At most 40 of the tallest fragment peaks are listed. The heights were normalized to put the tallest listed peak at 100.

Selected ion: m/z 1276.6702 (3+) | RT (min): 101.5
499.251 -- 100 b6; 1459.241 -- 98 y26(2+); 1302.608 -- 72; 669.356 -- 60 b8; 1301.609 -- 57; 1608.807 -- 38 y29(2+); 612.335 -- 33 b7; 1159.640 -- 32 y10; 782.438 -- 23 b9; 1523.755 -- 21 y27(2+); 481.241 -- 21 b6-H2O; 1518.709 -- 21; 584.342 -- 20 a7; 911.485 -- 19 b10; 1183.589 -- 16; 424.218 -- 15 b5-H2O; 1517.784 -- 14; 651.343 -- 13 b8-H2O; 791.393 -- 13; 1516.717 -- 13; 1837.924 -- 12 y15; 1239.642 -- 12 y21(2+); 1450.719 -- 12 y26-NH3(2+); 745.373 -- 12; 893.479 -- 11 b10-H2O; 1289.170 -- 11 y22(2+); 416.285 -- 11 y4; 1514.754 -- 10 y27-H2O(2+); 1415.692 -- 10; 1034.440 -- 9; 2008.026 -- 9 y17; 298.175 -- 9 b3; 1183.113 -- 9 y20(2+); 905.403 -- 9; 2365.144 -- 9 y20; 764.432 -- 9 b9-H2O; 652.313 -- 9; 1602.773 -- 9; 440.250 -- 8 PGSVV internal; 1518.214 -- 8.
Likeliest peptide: (+26)-IGTSGGIGLEPGSVVITQQAVNEC(cam)FKPEFEQIVLGK
Est. probability: 40%

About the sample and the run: Sample from Mus musculus. Sample details: strain: C57BL/6; material: jejunum enterocytes. Protein digestion was performed with trypsin. Acquired with HCD fragmentation.